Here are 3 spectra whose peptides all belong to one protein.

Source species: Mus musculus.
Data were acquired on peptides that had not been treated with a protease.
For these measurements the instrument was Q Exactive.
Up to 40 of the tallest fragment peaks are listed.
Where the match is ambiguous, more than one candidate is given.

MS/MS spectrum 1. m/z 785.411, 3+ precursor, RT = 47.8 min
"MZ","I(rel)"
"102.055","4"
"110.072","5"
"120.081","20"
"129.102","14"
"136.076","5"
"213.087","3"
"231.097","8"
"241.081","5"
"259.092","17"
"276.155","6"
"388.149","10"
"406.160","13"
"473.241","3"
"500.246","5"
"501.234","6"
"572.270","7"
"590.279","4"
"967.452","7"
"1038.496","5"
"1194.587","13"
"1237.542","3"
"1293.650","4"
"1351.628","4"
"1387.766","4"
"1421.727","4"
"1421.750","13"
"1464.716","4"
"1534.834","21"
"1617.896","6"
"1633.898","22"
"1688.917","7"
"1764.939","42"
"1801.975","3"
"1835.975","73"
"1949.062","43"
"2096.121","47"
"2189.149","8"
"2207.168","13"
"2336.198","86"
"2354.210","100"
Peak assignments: 276.155 [y2 +KE], 500.246 [y4 +SH], 967.452 [y8], 1038.496 [y9 +A], 1194.587 [y11 +GV], 1293.650 [y12 +V], 1421.750 [y13 +K], 1534.834 [y14 +I], 1633.898 [y15 +V], 1764.939 [y16 +M], 1835.975 [y17 +A], 1949.062 [y18 +L], 2096.121 [y19 +F], 259.092 [b2 +EE], 406.160 [b3 +F], 590.279 [b5 +LA], 1387.766 [b13], 2207.168 [b20], 241.081 [b2-H2O], 388.149 [b3-H2O], 501.234 [b4-H2O], 572.270 [b5-H2O], 2189.149 [b20-H2O], 102.055 [a1], 231.097 [a2], 2354.210 [parent], 110.072 [imm(H)], 120.081 [imm(F)]
Assignment: EEFLAMVIKVGVASHKDSHKE
Match probability: 0.99

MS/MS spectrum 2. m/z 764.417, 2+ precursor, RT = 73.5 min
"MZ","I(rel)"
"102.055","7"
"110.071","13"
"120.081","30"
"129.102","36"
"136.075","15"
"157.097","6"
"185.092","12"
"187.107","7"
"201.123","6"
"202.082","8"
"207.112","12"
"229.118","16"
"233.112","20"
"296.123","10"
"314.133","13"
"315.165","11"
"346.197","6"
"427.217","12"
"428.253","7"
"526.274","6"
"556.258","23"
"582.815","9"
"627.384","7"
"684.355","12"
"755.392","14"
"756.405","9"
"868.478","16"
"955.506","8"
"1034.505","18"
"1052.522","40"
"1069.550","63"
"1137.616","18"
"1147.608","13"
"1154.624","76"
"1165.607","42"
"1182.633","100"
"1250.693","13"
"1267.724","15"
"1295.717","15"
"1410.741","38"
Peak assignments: 233.112 [y2 +DV], 346.197 [y3 +I], 185.092 [b2 +PS], 314.133 [b3 +E], 427.217 [b4 +L], 556.258 [b5 +E], 684.355 [b6 +K], 755.392 [b7 +A], 868.478 [b8 +L], 955.506 [b9 +S], 1069.550 [b10 +N], 1182.633 [b11 +L], 1295.717 [b12 +I], 1410.741 [b13 +D], 756.405 [y7-NH3], 296.123 [b3-H2O], 1052.522 [b10-NH3], 526.274 [b10-H2O++], 1165.607 [b11-NH3], 582.815 [b11-H2O++], 157.097 [a2], 1267.724 [a12], 201.123 [int LS], 202.082 [int SN], 229.118 [int ID], 315.165 [int LSN], 102.055 [imm(E)]
Assignment: PSELEKALSNLIDV
Match probability: 0.99

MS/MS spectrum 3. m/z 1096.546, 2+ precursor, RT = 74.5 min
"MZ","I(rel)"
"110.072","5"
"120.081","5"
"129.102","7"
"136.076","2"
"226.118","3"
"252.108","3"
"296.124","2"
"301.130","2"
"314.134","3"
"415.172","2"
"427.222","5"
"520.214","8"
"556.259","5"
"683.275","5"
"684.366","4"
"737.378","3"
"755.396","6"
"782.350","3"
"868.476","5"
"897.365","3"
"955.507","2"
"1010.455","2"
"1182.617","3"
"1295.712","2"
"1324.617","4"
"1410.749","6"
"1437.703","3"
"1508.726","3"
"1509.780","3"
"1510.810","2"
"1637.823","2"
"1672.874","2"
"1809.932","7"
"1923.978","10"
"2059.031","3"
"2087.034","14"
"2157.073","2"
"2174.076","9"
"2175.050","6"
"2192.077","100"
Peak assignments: 520.214 [y4], 683.275 [y5 +Y], 782.350 [y6 +V], 897.365 [y7 +D], 1010.455 [y8 +I], 1324.617 [y11 +SNL], 1437.703 [y12 +L], 1508.726 [y13 +A], 314.134 [b3 +PSE], 427.222 [b4 +L], 556.259 [b5 +E], 684.366 [b6 +K], 755.396 [b7 +A], 868.476 [b8 +L], 955.507 [b9 +S], 1182.617 [b11 +NL], 1295.712 [b12 +I], 1410.749 [b13 +D], 1672.874 [b15 +VY], 1809.932 [b16 +H], 1923.978 [b17 +N], 2087.034 [b18 +Y], 296.124 [b3-H2O], 737.378 [b7-H2O], 2192.077 [parent], 252.108 [int HN], 301.130 [int YH], 415.172 [int YHN], 110.072 [imm(H)], 136.076 [imm(Y)]
Assignment: PSELEKALSNLIDVYHNYS
Match probability: 0.99

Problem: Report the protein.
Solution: Protein S100-A8 (S100a8, P27005).

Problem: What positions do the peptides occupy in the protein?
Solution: PSELEKALSNLIDV (2-15), PSELEKALSNLIDVYHNYS (2-20), EEFLAMVIKVGVASHKDSHKE (69-89).

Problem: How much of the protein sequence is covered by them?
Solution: Coverage 45% (40/89 residues).